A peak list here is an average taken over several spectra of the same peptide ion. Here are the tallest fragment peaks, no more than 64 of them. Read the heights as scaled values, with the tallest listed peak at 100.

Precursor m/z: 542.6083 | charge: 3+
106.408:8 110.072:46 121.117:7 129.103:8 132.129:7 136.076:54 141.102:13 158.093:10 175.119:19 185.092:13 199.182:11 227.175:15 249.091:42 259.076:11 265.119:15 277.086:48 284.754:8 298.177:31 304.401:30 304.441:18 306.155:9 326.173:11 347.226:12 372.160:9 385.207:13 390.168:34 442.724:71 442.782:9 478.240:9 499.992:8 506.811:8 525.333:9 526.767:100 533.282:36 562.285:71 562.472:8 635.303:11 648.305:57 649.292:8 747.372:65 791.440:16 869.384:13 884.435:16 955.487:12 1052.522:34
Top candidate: M[Oxidation]ELIAPAHVDNPFR (prob. 99%)
Modifications: oxidation on M1
Calculated mass: 1624.8032 Da
Bond coverage: 10 of 13
Species: Escherichia coli
Residues the ladder does not order: M1-E2, N11-F13
Annotated peaks:
- 175.119: y1
- 533.282: y4
- 648.305: y5
- 747.372: y6
- 884.435: y7
- 442.724: y7(2+)
- 955.487: y8
- 478.240: y8(2+)
- 1052.522: y9
- 526.767: y9(2+)
- 562.285: y10(2+)
- 277.086: b2
- 390.168: b3
- 158.093: y1-NH3
- 259.076: b2-H2O
- 326.173: b3-CH4SO
- 372.160: b3-H2O
- 249.091: a2
- 199.182: LI-CO internal
- 227.175: LI internal
- 306.155: PAH internal
- 110.072: imm H

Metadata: Organism: Escherichia coli. MS/MS fragmentation: HCD.